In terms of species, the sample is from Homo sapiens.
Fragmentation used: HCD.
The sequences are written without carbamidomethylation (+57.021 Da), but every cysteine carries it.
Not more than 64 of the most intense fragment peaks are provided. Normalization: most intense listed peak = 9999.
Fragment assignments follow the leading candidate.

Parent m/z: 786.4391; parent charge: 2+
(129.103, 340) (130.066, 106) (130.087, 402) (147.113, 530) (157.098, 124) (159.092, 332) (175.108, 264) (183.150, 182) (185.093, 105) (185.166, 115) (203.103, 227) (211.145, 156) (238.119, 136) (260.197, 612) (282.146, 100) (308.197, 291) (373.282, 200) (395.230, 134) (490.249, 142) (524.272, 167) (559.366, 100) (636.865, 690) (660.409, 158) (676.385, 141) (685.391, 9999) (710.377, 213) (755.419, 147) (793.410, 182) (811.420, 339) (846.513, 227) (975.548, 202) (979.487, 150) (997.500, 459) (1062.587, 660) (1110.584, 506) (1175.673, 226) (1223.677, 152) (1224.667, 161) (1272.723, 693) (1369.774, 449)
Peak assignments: 129.103 -> y1-H2O | 130.087 -> y1-NH3 | 147.113 -> y1 | 159.092 -> imm W | 175.108 -> a2 | 183.150 -> int(PL-CO) | 185.093 -> b2-H2O | 203.103 -> b2 | 211.145 -> int(PL) | 260.197 -> y2 | 282.146 -> b3-H2O | 308.197 -> int(PPL) | 373.282 -> y3 | 395.230 -> int(PPLS) | 524.272 -> int(PPLSE) | 559.366 -> y4 | 636.865 -> y11^2 | 660.409 -> y5 | 676.385 -> y12-H2O^2 | 685.391 -> y12^2 | 846.513 -> y7 | 975.548 -> y8 | 1062.587 -> y9 | 1175.673 -> y10 | 1272.723 -> y11 | 1369.774 -> y12
Proposed sequence: TTPPLSESVTWIIK
Confidence: 99%
Modifications: none; Mass error: +1.9 ppm; Explained intensity: 86%; Backbone bonds with an ion: 11 of 13; From protein: Carbonic anhydrase 5B, mitochondrial (CA5B, Q9Y2D0); Protein's organism: Homo sapiens